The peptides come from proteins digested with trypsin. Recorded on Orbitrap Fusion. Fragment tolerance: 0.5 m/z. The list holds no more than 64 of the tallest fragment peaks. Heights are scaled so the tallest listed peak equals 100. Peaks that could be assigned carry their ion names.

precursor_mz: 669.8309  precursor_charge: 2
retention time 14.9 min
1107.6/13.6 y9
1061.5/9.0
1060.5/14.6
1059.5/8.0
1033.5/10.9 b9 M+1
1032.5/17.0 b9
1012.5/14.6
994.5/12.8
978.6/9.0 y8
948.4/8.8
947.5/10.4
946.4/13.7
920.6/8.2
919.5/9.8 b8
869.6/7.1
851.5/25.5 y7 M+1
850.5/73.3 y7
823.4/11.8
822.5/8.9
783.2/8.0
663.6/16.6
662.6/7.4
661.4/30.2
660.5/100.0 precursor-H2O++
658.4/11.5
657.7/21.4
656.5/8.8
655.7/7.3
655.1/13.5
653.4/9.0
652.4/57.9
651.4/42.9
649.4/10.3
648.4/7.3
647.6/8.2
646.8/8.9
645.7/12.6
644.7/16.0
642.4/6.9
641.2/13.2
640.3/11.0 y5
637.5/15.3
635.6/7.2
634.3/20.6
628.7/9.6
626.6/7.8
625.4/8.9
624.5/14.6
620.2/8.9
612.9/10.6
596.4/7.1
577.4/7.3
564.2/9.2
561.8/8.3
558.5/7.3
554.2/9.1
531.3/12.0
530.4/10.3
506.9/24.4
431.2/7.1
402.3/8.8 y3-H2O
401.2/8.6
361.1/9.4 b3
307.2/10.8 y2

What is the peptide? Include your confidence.
AC(cam)EKPLGYIC(cam)K
Certainty: near certain, 99%
Next best: none close

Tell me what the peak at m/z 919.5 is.
The m/z 919.5 peak is b8, meaning the first 8 residues (ACEKPLGY), charge 1+.